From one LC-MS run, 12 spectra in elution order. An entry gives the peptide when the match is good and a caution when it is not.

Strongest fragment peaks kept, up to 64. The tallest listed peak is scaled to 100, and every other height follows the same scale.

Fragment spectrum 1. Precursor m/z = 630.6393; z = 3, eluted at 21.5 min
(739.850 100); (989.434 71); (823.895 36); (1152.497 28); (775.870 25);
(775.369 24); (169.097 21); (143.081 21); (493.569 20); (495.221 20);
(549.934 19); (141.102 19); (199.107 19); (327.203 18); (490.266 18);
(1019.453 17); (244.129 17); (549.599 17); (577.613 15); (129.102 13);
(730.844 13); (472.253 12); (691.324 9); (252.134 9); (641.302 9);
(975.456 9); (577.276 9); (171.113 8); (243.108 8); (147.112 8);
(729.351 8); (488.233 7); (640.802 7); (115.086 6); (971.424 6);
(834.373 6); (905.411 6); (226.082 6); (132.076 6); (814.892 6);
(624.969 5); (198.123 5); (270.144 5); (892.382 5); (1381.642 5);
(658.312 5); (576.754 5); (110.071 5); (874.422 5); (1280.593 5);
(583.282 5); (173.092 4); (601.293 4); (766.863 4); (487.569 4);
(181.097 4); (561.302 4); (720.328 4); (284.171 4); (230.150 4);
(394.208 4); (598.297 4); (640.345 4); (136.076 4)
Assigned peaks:
m/z 147.112: y1+ +K
m/z 284.171: y2+ +H
m/z 472.253: y4+ +TS
m/z 601.293: y5+ +E
m/z 658.312: y6+ +G
m/z 729.351: y7+ +A
m/z 892.382: y8+ +M(+31.99)
m/z 989.434: y9+ +P
m/z 495.221: y9++
m/z 1152.497: y10+ +Y
m/z 576.754: y10++
m/z 1280.593: y11+ +K
m/z 640.802: y11++
m/z 1381.642: y12+ +T
m/z 691.324: y12++
m/z 739.850: y13++ +P
m/z 775.369: y14++ +A
m/z 823.895: y15++ +P
m/z 549.599: y15+++
m/z 874.422: y16++ +T
m/z 143.081: b2+ +AA
m/z 244.129: b3+ +T
m/z 129.102: y1-H2O+
m/z 583.282: y5-H2O+
m/z 971.424: y9-H2O+
m/z 730.844: y13-H2O++
m/z 814.892: y15-H2O++
m/z 394.208: b5-H2O+
m/z 115.086: a2+
m/z 624.969: parent-NH3+++
m/z 141.102: int PA-CO
m/z 169.097: int PA
m/z 171.113: int TP-CO
m/z 173.092: int AT
m/z 181.097: int TP-H2O
m/z 199.107: int TP
m/z 230.150: int TK
m/z 252.134: int ATP-H2O
m/z 270.144: int ATP
m/z 327.203: int PTK
m/z 490.266: int PTKY
m/z 110.071: immonium H
m/z 136.076: immonium Y
m/z 549.934: y15+++ isotope
m/z 641.302: y11++ isotope
m/z 775.870: y14++ isotope
Rank 1: AATPAPTKYPM(+31.99)AGETSHK
Reliability: 0.90
Calculated mass: 1888.8989 Da

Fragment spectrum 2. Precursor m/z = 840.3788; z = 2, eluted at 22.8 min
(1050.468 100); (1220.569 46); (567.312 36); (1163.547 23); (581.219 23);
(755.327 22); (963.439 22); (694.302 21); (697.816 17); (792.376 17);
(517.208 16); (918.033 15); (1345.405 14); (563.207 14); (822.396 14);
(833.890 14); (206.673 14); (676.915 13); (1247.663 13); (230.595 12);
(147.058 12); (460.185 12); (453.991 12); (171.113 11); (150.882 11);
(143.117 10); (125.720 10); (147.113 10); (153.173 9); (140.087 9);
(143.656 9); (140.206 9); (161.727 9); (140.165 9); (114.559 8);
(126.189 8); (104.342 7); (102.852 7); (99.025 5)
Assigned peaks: nothing assigned
Rank 1: unknown

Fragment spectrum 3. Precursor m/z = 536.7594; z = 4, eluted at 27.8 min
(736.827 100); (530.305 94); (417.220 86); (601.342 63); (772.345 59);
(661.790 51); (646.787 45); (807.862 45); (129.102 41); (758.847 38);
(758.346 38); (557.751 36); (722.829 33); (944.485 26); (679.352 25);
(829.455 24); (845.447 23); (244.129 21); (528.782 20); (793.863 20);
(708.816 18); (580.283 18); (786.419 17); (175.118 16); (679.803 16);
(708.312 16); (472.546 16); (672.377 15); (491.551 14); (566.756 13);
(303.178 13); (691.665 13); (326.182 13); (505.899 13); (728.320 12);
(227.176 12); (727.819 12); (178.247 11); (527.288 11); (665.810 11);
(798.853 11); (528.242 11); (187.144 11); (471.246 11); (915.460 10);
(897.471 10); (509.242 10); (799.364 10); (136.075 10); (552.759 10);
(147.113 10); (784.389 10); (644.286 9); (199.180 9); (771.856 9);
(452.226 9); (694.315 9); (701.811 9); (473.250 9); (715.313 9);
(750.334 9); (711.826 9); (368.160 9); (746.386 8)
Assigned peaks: nothing assigned
Rank 1: none found

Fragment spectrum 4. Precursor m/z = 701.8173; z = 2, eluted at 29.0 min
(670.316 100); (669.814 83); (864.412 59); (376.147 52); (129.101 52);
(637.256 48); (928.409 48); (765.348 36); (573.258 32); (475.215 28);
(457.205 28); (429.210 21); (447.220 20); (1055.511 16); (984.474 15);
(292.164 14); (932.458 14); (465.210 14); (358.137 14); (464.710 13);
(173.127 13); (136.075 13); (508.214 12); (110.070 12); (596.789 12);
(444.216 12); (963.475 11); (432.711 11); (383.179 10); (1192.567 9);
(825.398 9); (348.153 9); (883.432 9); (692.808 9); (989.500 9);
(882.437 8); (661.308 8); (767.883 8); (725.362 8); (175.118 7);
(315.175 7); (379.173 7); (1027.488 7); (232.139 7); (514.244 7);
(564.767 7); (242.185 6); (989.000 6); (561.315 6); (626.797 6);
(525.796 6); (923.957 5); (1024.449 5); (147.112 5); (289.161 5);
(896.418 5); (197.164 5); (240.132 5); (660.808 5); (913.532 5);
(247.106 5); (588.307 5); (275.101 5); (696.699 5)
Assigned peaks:
m/z 175.118: y1+ +R
m/z 232.139: y2+ +G
m/z 379.173: y3+ +M(+15.99)
m/z 508.214: y4+ +E
m/z 637.256: y5+ +E
m/z 765.348: y6+ +K
m/z 383.179: y6++
m/z 928.409: y7+ +Y
m/z 464.710: y7++
m/z 1027.488: y8+ +V
m/z 514.244: y8++
m/z 564.767: y9++ +T
m/z 275.101: b2+ +(-18.01)-EY
m/z 376.147: b3+ +T
m/z 475.215: b4+ +V
m/z 1024.449: b8+
m/z 315.175: y3-CH4SO+
m/z 444.216: y4-CH4SO+
m/z 573.258: y5-CH4SO+
m/z 864.412: y7-CH4SO+
m/z 432.711: y7-CH4SO++
m/z 963.475: y8-CH4SO+
m/z 358.137: b3-H2O+
m/z 457.205: b4-H2O+
m/z 247.106: a2+
m/z 348.153: a3+
m/z 447.220: a4+
m/z 669.814: parent-CH4SO++
m/z 692.808: parent-H2O++
m/z 136.075: immonium Y
m/z 465.210: y7++ isotope
m/z 670.316: parent-CH4SO++ isotope
Rank 1: (-18.01)-EYTVYKEEM(+15.99)GR
Reliability: 0.70

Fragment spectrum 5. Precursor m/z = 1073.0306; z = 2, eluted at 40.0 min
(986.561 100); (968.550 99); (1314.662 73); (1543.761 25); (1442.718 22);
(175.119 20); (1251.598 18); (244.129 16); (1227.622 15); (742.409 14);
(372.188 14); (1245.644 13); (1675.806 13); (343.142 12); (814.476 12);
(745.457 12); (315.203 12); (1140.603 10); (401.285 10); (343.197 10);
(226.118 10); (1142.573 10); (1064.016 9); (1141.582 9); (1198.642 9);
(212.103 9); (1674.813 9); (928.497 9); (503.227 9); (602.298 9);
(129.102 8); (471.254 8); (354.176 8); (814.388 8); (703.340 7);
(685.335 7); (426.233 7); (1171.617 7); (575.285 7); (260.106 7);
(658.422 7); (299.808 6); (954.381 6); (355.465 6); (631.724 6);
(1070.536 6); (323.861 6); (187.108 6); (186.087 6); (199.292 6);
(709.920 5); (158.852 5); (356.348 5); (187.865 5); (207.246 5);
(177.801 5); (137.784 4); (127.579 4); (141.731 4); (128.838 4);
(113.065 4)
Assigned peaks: nothing assigned
Rank 1: unknown

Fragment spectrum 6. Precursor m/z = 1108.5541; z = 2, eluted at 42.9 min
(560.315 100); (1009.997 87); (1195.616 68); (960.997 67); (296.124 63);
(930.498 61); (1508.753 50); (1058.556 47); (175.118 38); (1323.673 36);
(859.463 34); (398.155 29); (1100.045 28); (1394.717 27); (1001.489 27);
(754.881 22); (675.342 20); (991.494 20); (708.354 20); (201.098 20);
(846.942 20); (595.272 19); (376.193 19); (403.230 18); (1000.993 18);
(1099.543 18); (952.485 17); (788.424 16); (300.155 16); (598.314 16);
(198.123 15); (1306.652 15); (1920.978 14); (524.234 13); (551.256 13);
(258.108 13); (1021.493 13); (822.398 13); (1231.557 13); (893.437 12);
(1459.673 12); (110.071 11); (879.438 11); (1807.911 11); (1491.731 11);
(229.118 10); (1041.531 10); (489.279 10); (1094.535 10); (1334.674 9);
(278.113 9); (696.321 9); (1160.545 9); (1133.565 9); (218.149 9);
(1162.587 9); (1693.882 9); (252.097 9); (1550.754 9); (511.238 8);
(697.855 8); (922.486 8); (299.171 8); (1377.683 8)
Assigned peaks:
m/z 175.118: y1+ +R
m/z 376.193: y3+ +NS
m/z 489.279: y4+ +L
m/z 560.315: y5+ +A
m/z 675.342: y6+ +D
m/z 788.424: y7+ +L
m/z 859.463: y8+ +A
m/z 930.498: y9+ +A
m/z 1058.556: y10+ +Q
m/z 1195.616: y11+ +H
m/z 598.314: y11++
m/z 1323.673: y12+ +Q
m/z 1394.717: y13+ +A
m/z 697.855: y13++
m/z 1508.753: y14+ +N
m/z 754.881: y14++
m/z 846.942: y16++ +AI
m/z 1807.911: y17+ +D
m/z 1920.978: y18+ +L
m/z 960.997: y18++
m/z 296.124: b3+ +TPD(-18.01)
m/z 524.234: b5+ +LD
m/z 595.272: b6+ +A
m/z 708.354: b7+ +I
m/z 822.398: b8+ +N
m/z 893.437: b9+ +A
m/z 1021.493: b10+ +Q
m/z 1041.531: y10-NH3+
m/z 1306.652: y12-NH3+
m/z 1377.683: y13-NH3+
m/z 1491.731: y14-NH3+
m/z 952.485: y18-NH3++
m/z 1000.993: y19-NH3++
m/z 278.113: b3-H2O+
m/z 1099.543: parent-H2O++
m/z 1100.045: parent-NH3++
m/z 229.118: int LD
m/z 299.171: int AIN
m/z 300.155: int LDA
m/z 110.071: immonium H
m/z 1001.489: y19-NH3++ isotope
Rank 1: TPD(-18.01)LDAINAQHQAALDALNSR
Reliability: 0.55
Could also be: T(-18.01)PDLDAINAQHQAALDALNSR (0.30)
Localization is not certain.

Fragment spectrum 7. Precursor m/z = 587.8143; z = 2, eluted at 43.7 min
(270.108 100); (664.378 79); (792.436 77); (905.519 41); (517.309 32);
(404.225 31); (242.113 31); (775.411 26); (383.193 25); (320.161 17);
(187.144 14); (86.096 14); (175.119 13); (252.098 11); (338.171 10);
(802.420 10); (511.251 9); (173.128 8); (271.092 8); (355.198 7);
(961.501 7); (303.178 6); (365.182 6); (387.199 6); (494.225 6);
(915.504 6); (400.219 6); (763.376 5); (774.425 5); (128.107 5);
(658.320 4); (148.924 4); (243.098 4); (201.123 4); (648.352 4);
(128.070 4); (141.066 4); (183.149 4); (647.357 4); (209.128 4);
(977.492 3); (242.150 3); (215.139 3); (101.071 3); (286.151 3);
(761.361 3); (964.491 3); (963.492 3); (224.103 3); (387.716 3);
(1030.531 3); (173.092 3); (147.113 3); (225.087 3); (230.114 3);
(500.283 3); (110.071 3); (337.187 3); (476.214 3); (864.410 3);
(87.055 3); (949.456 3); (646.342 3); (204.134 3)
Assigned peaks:
m/z 175.119: y1+ +R
m/z 303.178: y2+ +Q
m/z 404.225: y3+ +T
m/z 517.309: y4+ +I
m/z 664.378: y5+ +F
m/z 792.436: y6+ +Q
m/z 905.519: y7+ +I
m/z 270.108: b2+ +(+26.02)-EN
m/z 383.193: b3+ +I
m/z 511.251: b4+ +Q
m/z 658.320: b5+ +F
m/z 286.151: y2-NH3+
m/z 387.199: y3-NH3+
m/z 500.283: y4-NH3+
m/z 647.357: y5-NH3+
m/z 774.425: y6-H2O+
m/z 775.411: y6-NH3+
m/z 387.716: y6-H2O++
m/z 252.098: b2-H2O+
m/z 365.182: b3-H2O+
m/z 494.225: b4-NH3+
m/z 128.070: a1+
m/z 242.113: a2+
m/z 355.198: a3+
m/z 187.144: int IT-CO
m/z 215.139: int IT
m/z 230.114: int TQ
m/z 242.150: int IQ
m/z 86.096: immonium L/I
m/z 87.055: immonium N
m/z 101.071: immonium Q
Rank 1: (+26.02)-ENIQFITQR
Reliability: 0.90
Calculated mass: 1173.6142 Da

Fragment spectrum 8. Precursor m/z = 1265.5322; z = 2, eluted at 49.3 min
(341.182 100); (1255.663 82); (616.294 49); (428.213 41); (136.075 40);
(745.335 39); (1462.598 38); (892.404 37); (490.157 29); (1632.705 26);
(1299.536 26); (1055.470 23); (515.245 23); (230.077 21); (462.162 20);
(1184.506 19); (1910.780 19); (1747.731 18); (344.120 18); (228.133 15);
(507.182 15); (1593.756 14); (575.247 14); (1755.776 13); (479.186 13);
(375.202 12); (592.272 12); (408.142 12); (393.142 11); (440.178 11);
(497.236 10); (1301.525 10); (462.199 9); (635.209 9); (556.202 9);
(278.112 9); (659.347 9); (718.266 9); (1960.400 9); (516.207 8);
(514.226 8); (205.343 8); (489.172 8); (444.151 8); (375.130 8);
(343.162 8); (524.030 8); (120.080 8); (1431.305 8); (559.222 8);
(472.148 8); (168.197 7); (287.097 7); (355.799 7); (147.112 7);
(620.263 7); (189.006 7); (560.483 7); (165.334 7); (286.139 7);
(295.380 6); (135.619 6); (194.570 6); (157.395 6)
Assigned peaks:
m/z 147.112: y1+ +K
m/z 341.182: y3+ +PD(-18.01)
m/z 428.213: y4+ +S
m/z 515.245: y5+ +S
m/z 616.294: y6+ +T
m/z 745.335: y7+ +E
m/z 892.404: y8+ +F
m/z 1055.470: y9+ +Y
m/z 1184.506: y10+ +E
m/z 1299.536: y11+ +D
m/z 1462.598: y12+ +Y
m/z 1632.705: y14+ +GL
m/z 1747.731: y15+ +D
m/z 1910.780: y16+ +Y
m/z 228.133: b2+ +IN
m/z 343.162: b3+ +D
m/z 620.263: b6+ +GGY
m/z 497.236: y5-H2O+
m/z 440.178: b5-NH3+
m/z 592.272: a6+
m/z 230.077: int ND
m/z 278.112: int GGY
m/z 286.139: int DGL
m/z 287.097: int NDG
m/z 344.120: int NDGG
m/z 393.142: int DGGY
m/z 408.142: int YDE
m/z 120.080: immonium F
m/z 136.075: immonium Y
Rank 1: INDGGYYDGLYDEYFETSSPD(-18.01)K
Reliability: 0.85
Calculated mass: 2529.0496 Da

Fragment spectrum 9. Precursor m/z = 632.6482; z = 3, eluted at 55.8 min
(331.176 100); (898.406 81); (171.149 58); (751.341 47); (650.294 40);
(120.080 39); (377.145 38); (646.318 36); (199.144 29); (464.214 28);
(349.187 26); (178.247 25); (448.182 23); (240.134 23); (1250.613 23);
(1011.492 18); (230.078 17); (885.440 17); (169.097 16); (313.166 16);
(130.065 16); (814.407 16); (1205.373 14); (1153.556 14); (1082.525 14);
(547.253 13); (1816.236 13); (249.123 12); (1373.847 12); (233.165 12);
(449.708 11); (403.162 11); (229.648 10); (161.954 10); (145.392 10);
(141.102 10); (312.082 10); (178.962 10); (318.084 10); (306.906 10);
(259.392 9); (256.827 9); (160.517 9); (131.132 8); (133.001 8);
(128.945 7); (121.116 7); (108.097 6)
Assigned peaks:
m/z 349.187: y2+ +W(+15.99)K
m/z 464.214: y3+ +D
m/z 650.294: y4+ +W
m/z 751.341: y5+ +T
m/z 898.406: y6+ +F
m/z 449.708: y6++
m/z 1011.492: y7+ +I
m/z 1082.525: y8+ +A
m/z 1153.556: y9+ +A
m/z 1250.613: y10+ +P
m/z 199.144: b2+ +VV
m/z 646.318: b6+
m/z 814.407: b8+ +PA
m/z 885.440: b9+ +A
m/z 331.176: y2-H2O+
m/z 171.149: a2+
m/z 141.102: int AP-CO
m/z 169.097: int AP
m/z 230.078: int ND
m/z 240.134: int APA
m/z 249.123: int FT
m/z 377.145: int NDF
m/z 403.162: int TWD
m/z 448.182: int NDFA
m/z 120.080: immonium F
Rank 1: VVNDFAPAAIFTWDW(+15.99)K
Reliability: 0.75

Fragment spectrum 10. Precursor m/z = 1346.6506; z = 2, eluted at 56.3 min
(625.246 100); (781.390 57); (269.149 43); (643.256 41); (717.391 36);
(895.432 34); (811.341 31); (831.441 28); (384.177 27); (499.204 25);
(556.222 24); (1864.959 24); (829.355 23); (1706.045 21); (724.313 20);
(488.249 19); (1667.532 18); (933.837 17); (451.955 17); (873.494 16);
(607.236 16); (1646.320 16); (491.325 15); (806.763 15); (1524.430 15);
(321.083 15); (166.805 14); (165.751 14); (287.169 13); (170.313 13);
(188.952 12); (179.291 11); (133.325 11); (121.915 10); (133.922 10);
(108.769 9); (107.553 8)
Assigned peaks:
m/z 781.390: y6+
m/z 895.432: y7+ +N
m/z 269.149: b2+ +(+26.02)-IE
m/z 384.177: b3+ +D
m/z 499.204: b4+ +D
m/z 556.222: b5+ +G
m/z 643.256: b6+ +S
m/z 829.355: b8+ +VS
m/z 717.391: y6-CH4SO+
m/z 831.441: y7-CH4SO+
m/z 625.246: b6-H2O+
m/z 724.313: b7-H2O+
m/z 811.341: b8-H2O+
m/z 488.249: int PNYL
Rank 1: (+26.02)-IEDDGSVSPVSDISTLGVNPNYLM(+15.99)K
Reliability: 0.40

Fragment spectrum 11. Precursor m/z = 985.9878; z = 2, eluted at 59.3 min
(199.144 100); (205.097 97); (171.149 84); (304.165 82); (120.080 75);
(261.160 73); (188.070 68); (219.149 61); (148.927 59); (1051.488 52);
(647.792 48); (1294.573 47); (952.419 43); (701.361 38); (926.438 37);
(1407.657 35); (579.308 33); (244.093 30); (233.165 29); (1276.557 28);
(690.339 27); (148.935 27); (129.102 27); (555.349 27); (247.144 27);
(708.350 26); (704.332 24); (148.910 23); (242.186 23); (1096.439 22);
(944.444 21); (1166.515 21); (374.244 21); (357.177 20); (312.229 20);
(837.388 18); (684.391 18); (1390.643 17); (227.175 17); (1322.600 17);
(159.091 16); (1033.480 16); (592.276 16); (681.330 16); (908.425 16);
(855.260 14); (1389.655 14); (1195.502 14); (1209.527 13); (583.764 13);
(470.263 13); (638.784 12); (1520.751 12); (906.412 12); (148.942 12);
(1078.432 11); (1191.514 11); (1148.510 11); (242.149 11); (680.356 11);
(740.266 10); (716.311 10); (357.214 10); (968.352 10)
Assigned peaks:
m/z 205.097: y1+ +W
m/z 304.165: y2+ +V
m/z 199.144: b2+ +VV
m/z 312.229: b3+ +I
m/z 579.308: b5+ +KD(+23.96)
m/z 708.350: b6+ +E
m/z 837.388: b7+ +E
m/z 952.419: b8+ +D
m/z 1051.488: b9+ +V
m/z 1166.515: b10+ +D
m/z 583.764: b10++
m/z 1294.573: b11+ +Q
m/z 647.792: b11++
m/z 1407.657: b12+ +I
m/z 704.332: b12++
m/z 1520.751: b13+ +L
m/z 690.339: b6-H2O+
m/z 1033.480: b9-H2O+
m/z 1148.510: b10-H2O+
m/z 1276.557: b11-H2O+
m/z 638.784: b11-H2O++
m/z 1389.655: b12-H2O+
m/z 1390.643: b12-NH3+
m/z 171.149: a2+
m/z 680.356: a6+
m/z 219.149: int FV-CO
m/z 227.175: int IL
m/z 233.165: int LF-CO
m/z 242.149: int QI
m/z 242.186: int IK
m/z 244.093: int DQ
m/z 247.144: int FV
m/z 261.160: int LF
m/z 357.177: int DQI
m/z 374.244: int ILF
m/z 470.263: int DQIL
m/z 120.080: immonium F
m/z 159.091: immonium W
Rank 1: VVIKDEEDVDQILFVW with an aluminium ion in place of three protons (+23.958 Da) (unlocalised)
Reliability: 0.90

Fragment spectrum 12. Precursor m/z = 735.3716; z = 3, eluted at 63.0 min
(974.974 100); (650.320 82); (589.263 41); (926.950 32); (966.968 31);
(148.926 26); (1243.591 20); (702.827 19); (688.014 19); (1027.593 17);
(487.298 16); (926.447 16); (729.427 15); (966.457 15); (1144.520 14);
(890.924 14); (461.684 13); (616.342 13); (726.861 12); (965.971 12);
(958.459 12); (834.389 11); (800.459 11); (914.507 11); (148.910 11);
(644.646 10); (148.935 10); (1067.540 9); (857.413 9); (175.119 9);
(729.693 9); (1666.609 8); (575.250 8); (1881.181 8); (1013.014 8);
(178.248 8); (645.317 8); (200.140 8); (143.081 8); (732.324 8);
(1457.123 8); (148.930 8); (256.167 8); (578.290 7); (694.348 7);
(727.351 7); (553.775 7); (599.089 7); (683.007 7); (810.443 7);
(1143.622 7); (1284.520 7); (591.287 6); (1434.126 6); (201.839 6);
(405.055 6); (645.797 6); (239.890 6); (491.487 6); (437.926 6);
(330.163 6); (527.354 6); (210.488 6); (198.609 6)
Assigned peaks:
m/z 175.119: y1+ +R
m/z 487.298: y4+ +QAL
m/z 616.342: y5+ +E
m/z 729.427: y6+ +L
m/z 800.459: y7+ +A
m/z 914.507: y8+ +N
m/z 1027.593: y9+ +L
m/z 834.389: y14++
m/z 890.924: y15++ +I
m/z 926.447: y16++ +A
m/z 974.974: y17++ +P
m/z 650.320: y17+++
m/z 688.014: y18+++ +L
m/z 143.081: b2+ +AA
m/z 256.167: b3+ +L
m/z 965.971: y17-H2O++
m/z 966.457: y17-NH3++
m/z 729.693: parent-NH3+++
m/z 926.950: y16++ isotope
Rank 1: AALPAIFNPEDLNALEQALR, carrying a calcium ion in place of two protons (+37.947 Da) at an undetermined site
Reliability: 0.90

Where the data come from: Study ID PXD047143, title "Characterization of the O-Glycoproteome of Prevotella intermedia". organism=Prevotella intermedia ATCC 25611 = DSM 20706. Recorded for this sample: strain: ATCC 25611. Proteins were digested with trypsin. The spectra were recorded on Orbitrap Fusion Lumos.